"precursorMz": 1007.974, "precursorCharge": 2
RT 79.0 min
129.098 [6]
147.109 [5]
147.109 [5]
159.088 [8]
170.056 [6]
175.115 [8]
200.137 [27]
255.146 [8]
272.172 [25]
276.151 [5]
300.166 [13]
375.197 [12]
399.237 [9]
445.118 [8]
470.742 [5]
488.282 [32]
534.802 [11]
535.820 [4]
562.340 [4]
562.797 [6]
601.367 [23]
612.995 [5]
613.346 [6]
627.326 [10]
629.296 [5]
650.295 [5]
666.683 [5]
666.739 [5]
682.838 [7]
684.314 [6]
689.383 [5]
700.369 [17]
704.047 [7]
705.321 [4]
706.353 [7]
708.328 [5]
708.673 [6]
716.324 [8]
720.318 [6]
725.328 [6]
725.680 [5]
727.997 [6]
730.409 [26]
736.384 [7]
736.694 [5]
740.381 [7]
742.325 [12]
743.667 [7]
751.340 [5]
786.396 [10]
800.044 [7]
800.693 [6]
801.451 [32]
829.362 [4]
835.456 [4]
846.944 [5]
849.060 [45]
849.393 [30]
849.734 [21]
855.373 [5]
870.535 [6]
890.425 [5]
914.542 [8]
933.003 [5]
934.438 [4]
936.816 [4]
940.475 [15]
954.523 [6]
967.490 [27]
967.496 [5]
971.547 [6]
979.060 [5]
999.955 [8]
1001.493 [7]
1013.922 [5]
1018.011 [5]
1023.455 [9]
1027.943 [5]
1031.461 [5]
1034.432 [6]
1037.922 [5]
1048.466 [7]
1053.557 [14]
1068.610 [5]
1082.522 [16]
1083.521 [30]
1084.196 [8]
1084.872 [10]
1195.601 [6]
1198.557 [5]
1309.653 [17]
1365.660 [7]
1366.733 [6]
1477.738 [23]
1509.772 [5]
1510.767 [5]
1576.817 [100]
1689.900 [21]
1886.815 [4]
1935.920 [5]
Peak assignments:
967.490  y8
1082.522  y9 +D
1195.601  y10 +I
1309.653  y11 +N
1509.772  y13 +SL
1048.466  b9
706.353  y6-NH3
1510.767  y13 13C
Top candidate: DNFESLNIDPFSNFDLK, probable, 90%
Elemental formula: C91H131N21O31
Calculated mass: 2013.9320 Da
Intensity explained: 9%
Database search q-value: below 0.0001

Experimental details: The biological source of the sample is Cuniculiplasma divulgatum. Enzymatic digestion was performed using trypsin.